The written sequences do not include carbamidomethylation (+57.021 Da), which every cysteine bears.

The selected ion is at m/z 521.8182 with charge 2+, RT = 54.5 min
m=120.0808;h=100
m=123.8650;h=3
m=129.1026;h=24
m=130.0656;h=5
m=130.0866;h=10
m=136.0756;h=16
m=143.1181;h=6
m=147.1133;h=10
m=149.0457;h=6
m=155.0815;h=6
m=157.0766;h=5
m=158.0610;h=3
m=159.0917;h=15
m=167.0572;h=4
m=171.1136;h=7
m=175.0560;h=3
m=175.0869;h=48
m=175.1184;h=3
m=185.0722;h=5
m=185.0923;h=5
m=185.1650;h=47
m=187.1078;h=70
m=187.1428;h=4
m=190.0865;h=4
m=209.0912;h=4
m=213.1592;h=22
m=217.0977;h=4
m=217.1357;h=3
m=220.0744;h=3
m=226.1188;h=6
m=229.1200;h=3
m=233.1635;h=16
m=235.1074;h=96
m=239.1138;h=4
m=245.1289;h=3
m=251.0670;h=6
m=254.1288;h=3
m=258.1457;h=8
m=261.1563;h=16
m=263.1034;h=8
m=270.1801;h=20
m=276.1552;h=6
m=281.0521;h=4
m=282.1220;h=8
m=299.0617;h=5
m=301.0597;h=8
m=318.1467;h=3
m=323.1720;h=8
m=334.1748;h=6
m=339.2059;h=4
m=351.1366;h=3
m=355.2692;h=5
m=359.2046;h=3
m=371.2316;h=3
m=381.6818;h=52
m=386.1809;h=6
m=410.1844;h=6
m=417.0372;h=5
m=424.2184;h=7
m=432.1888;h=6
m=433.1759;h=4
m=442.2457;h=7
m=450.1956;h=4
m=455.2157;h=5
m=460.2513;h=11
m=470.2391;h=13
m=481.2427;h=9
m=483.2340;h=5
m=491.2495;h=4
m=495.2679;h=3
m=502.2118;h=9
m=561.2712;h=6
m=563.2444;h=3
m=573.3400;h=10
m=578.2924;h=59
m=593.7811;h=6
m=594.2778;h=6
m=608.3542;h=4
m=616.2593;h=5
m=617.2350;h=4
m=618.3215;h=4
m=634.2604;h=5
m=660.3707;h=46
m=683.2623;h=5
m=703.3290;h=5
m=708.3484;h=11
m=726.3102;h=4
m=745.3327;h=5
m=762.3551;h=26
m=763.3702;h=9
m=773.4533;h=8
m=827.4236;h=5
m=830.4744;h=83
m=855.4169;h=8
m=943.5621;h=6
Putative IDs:
* VLGLSITSPR [99%]
Mods: none
Calculated mass: 1041.6182 Da
Precursor error: +3.5 ppm
Backbone bonds with an ion: 8 of 9
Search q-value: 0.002
Organism: Aspergillus oryzae
Specificity: one end was not made by the enzyme
Residues the ladder does not order: S8-P9
Identified fragments:
175.1184 → y(1)
359.2046 → y(3)
460.2513 → y(4)
573.3400 → y(5)
660.3707 → y(6)
773.4533 → y(7)
830.4744 → y(8)
943.5621 → y(9)
213.1592 → b(2)
270.1801 → b(3)
442.2457 → y(4)-18
185.1650 → a(2)
258.1457 → int GLS
371.2316 → int LGLS

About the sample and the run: Species in the dataset: Lathyrus oleraceus and Aspergillus oryzae RIB40. The sample: material: aqueous extract of colonized pea; time: 7 days; medium: whole yellow pea (solid-state fermentation). Digested with trypsin. Which instrument? Orbitrap Exploris 480.